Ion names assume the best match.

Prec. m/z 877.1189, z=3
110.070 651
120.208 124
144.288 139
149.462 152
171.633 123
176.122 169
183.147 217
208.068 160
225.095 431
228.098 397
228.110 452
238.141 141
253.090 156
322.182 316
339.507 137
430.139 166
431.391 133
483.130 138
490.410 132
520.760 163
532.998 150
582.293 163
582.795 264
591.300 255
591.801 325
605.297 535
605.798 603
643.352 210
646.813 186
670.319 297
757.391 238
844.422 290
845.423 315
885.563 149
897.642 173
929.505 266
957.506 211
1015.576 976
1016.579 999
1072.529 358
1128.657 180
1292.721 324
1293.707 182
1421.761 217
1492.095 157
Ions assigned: y2+ +FR = 322.182; y9+ = 1015.576; y10+ +L = 1128.657; b4+ = 643.352; b5+ +N = 757.391; b6+ +S = 844.422; b7+ +L = 957.506; b8+ +N(+0.98) = 1072.529; b9++ +H = 605.297; a7+ = 929.505; immonium H = 110.070; b9++ M+1 = 605.798; b6+ M+1 = 845.423; y9+ M+1 = 1016.579
Best candidate: (+229.16)-IANDNSLN(+0.98)HEYLPILGLAEFR - 40%

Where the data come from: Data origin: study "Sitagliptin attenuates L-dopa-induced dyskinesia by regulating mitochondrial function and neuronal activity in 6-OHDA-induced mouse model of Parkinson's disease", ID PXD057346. Sampled organism(s): Mus musculus. Recorded for this sample: run type: fraction series; material: striatum; mixed conditions: vehicle + L-dopa and sitagliptin + L-dopa; fraction: fraction 03. Cleavage enzyme: trypsin. These are HCD spectra acquired on Orbitrap Exploris 240.